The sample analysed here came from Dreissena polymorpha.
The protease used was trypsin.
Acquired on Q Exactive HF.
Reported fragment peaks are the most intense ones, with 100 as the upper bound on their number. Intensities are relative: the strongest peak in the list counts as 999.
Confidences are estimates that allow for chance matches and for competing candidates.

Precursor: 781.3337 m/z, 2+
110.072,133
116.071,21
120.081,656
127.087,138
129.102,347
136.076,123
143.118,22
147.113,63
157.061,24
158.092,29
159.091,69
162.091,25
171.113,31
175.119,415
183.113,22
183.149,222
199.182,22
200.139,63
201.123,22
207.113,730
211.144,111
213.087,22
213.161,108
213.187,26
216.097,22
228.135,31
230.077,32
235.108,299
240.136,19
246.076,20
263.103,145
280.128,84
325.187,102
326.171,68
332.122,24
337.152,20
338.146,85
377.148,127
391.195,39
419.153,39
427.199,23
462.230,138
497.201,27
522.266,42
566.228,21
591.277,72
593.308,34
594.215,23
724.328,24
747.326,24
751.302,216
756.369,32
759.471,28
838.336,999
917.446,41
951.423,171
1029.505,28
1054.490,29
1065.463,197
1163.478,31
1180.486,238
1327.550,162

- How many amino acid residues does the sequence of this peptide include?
  Residue count: 13.

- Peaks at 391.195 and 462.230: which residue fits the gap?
  The distance between the peaks is 71.035, which fits the residue mass of alanine (A), 71.037.

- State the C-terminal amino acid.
  The residue is arginine (R).

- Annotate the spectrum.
  immonium F at 120.08, y1-NH3 at 158.09, y1 at 175.12, internal-IS-H2O at 183.11, internal-NI-CO at 200.14, internal-IS at 201.12, a2 at 207.11, internal-NI at 228.14, internal-DN at 230.08, b2 at 235.11, internal-FD at 263.10, internal-FDN at 377.15, y3 at 391.20, y4 at 462.23, b4 at 497.20, y5 at 591.28, b5-NH3 at 594.22, b6 at 724.33, y6 at 751.30, y7 at 838.34, y8 at 951.42, y9 at 1065.46, y10-NH3 at 1163.48, y10 at 1180.49, y11 at 1327.55

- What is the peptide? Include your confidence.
  SFFDNISC[+57.0215]EATDR
Estimated confidence: almost certain
Other candidates: n/a

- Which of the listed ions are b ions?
  b2, b4 and b6.

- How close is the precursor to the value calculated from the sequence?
  m/z calculated: 781.3330. Resulting error: +0.9 ppm.

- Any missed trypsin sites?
  Zero missed sites.